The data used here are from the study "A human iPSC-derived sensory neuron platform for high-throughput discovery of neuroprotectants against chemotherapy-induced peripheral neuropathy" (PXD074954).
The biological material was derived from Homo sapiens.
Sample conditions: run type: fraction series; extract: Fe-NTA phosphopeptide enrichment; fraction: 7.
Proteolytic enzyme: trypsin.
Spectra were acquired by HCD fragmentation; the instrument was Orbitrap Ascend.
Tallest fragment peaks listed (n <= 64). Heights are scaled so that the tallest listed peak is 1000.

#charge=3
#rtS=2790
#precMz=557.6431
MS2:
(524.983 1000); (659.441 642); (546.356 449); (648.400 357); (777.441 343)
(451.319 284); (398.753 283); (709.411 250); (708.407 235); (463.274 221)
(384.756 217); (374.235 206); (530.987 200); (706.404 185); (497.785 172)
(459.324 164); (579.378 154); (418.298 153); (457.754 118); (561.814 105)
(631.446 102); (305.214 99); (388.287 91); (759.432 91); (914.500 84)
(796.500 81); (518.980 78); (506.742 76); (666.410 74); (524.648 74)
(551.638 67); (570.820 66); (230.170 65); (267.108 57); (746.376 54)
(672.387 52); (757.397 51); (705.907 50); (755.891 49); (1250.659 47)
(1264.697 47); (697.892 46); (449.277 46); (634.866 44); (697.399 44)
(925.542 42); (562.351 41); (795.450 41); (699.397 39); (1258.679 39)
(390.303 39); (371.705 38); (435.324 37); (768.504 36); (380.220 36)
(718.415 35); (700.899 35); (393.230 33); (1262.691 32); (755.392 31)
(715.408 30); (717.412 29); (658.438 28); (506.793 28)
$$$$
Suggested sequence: [TMTpro]-LQLHES[Phospho]QK[TMTpro] (firm)
PTMs: a TMTpro tag on the N-terminus, phosphorylation on S6 and a TMTpro tag on K8
Chemical formula: C58[13C]14H122N15[15N]4O23P
Mass error: +1.5 ppm
Explained intensity: 63%
Protein's organism: Homo sapiens
Precursor neutral mass: 1669.907 Da
Order not shown by the fragments: none
Marked peaks: 267.108 int. HE, 305.214 whole tag, 390.303 a1+, 398.753 b4++, 418.298 b1+, 451.319 y1+, 457.754 y5-H3PO4++, 463.274 b5++, 497.785 b6-H3PO4++, 506.742 y5++, 524.983 precursor-H3PO4+++, 546.356 b2+, 551.638 precursor-H2O+++, 561.814 b7-H3PO4++, 562.351 y2-NH3+, 579.378 y2+, 631.446 a3+, 648.400 y3-H3PO4+, 659.441 b3+, 746.376 y3+, 768.504 a4+, 777.441 y4-H3PO4+, 796.500 b4+, 914.500 y5-H3PO4+, 925.542 b5+